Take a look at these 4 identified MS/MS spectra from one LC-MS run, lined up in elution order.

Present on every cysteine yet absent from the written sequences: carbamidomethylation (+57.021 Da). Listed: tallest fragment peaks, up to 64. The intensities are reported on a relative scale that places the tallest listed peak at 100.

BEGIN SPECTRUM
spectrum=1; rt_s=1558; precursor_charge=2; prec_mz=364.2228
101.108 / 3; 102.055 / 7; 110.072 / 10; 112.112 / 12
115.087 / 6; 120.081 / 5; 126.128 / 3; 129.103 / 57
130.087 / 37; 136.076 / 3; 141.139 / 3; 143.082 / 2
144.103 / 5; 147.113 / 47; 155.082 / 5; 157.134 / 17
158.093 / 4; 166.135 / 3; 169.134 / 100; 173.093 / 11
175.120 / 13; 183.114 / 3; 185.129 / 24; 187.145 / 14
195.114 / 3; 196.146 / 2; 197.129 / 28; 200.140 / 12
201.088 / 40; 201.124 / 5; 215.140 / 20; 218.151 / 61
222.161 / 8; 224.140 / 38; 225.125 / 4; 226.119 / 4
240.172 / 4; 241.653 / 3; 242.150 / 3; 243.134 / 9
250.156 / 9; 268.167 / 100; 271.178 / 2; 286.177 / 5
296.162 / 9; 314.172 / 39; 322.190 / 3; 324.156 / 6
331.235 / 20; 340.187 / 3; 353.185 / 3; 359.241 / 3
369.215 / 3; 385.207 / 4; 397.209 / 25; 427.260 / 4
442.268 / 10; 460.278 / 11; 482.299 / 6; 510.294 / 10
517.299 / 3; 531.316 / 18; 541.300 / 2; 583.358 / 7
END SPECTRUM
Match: LPADLAK (confidence 85%)
Elemental formula: C33H58N8O10; Theoretical neutral mass: 726.4276 Da
Assignments:
- 147.113: y1
- 218.151: y2
- 331.235: y3
- 517.299: y5
- 397.209: b4
- 510.294: b5
- 129.103: y1-H2O
- 130.087: y1-NH3
- 200.140: y2-H2O
- 201.124: y2-NH3
- 369.215: a4
- 482.299: a5
- 101.108: imm K

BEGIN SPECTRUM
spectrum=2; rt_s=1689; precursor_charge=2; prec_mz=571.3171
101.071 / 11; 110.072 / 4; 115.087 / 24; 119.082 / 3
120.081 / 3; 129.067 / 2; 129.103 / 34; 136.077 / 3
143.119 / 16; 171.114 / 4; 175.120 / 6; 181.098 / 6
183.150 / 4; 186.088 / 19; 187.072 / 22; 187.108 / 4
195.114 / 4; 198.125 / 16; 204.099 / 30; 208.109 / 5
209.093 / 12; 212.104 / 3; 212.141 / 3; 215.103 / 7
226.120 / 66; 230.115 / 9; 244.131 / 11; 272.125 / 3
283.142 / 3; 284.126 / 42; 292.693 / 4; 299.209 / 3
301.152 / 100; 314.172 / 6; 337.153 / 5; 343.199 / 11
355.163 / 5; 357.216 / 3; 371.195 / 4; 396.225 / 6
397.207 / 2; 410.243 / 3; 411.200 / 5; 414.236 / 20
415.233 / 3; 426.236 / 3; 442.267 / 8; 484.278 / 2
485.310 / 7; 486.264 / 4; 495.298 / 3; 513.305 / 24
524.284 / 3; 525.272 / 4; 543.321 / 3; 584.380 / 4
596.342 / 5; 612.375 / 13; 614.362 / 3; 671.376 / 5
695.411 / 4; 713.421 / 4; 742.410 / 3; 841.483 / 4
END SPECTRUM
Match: GIKDVVTQPQG (confidence 99%)
Elemental formula: C49H84N14O17; Theoretical neutral mass: 1140.6139 Da
Assignments:
- 204.099: y2
- 301.152: y3
- 486.264: y9++
- 171.114: b2
- 299.209: b3
- 414.236: b4
- 513.305: b5
- 612.375: b6
- 713.421: b7
- 357.216: b7++
- 841.483: b8
- 186.088: y2-H2O
- 187.072: y2-NH3
- 283.142: y3-H2O
- 284.126: y3-NH3
- 411.200: y4-H2O
- 396.225: b4-H2O
- 397.207: b4-NH3
- 495.298: b5-H2O
- 695.411: b7-H2O
- 143.119: a2
- 485.310: a5
- 584.380: a6
- 187.108: int DV-CO
- 198.125: int QP-CO
- 212.104: int TQ-H2O
- 215.103: int DV
- 226.120: int QP
- 230.115: int TQ
- 244.131: int KD
- 314.172: int DVV
- 343.199: int KDV
- 426.236: int VTQP
- 442.267: int KDVV
- 101.071: imm Q

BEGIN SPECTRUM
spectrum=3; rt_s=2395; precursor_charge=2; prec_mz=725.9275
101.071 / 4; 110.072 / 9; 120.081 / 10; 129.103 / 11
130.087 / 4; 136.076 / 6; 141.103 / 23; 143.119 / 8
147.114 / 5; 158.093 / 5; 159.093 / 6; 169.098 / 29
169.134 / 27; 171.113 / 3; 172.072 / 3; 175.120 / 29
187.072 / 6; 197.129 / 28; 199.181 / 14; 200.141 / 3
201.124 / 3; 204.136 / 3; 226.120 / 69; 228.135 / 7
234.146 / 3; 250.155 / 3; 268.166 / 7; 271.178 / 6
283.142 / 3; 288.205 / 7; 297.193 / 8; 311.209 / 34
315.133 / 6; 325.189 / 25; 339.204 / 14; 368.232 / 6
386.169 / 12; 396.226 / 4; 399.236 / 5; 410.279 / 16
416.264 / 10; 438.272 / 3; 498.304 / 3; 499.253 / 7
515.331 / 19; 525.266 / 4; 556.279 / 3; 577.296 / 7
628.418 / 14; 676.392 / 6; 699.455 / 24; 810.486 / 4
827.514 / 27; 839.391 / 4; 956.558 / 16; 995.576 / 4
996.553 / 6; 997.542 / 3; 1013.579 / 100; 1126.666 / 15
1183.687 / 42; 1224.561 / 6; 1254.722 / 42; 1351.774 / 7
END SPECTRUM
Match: VPAGIGEQAIVQIR (confidence 99%)
Elemental formula: C64H111N19O19; Theoretical neutral mass: 1449.8304 Da
Assignments:
- 175.120: y1
- 288.205: y2
- 416.264: y3
- 515.331: y4
- 628.418: y5
- 699.455: y6
- 827.514: y7
- 956.558: y8
- 1013.579: y9
- 1126.666: y10
- 1183.687: y11
- 1254.722: y12
- 1351.774: y13
- 676.392: y13++
- 197.129: b2
- 268.166: b3
- 325.189: b4
- 438.272: b5
- 158.093: y1-NH3
- 271.178: y2-NH3
- 399.236: y3-NH3
- 498.304: y4-NH3
- 810.486: y7-NH3
- 995.576: y9-H2O
- 996.553: y9-NH3
- 250.155: b3-H2O
- 169.134: a2
- 297.193: a4
- 410.279: a5
- 141.103: int PA-CO
- 143.119: int GI-CO
- 169.098: int PA
- 171.113: int GI
- 187.072: int GE
- 200.141: int VQ-CO
- 226.120: int PAG
- 228.135: int VQ
- 315.133: int GEQ
- 339.204: int PAGI
- 386.169: int GEQA
- 396.226: int PAGIG
- 525.266: int PAGIGE
- 101.071: imm Q

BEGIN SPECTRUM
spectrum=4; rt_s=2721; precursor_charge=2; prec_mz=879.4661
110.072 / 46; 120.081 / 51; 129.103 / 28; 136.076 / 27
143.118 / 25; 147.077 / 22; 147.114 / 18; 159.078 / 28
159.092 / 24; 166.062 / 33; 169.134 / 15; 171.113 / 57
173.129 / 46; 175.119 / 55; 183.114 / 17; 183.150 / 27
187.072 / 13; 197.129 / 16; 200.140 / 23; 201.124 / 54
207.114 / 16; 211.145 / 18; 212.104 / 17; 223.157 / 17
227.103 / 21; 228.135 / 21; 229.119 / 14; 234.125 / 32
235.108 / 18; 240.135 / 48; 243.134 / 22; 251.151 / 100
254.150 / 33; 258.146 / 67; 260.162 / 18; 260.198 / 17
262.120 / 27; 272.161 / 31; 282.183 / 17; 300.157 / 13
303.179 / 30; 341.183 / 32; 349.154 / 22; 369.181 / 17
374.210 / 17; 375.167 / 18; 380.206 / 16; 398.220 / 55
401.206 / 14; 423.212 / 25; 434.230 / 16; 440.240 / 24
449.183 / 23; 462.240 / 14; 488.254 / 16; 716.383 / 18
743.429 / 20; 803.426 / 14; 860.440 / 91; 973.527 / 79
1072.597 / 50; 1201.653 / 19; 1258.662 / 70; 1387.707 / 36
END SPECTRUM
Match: VASLEGEVLGSYLHGAR (confidence 99%)
Elemental formula: C77H124N22O25; Theoretical neutral mass: 1756.9108 Da
Assignments:
- 175.119: y1
- 303.179: y3
- 440.240: y4
- 716.383: y6
- 803.426: y7
- 860.440: y8
- 973.527: y9
- 1072.597: y10
- 1201.653: y11
- 1258.662: y12
- 1387.707: y13
- 171.113: b2
- 258.146: b3
- 423.212: y4-NH3
- 240.135: b3-H2O
- 143.118: a2
- 159.078: int AS
- 173.129: int SL-CO
- 183.114: int SL-H2O
- 187.072: int EG
- 201.124: int SL
- 223.157: int LH-CO
- 229.119: int EV
- 243.134: int LE
- 251.151: int LH
- 254.150: int ASL-H2O
- 272.161: int ASL
- 300.157: int LEG
- 401.206: int ASLE
- 110.072: imm H
- 136.076: imm Y

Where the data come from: Peptides were produced with trypsin as the protease. Run on LTQ Orbitrap Elite, fragmented with HCD.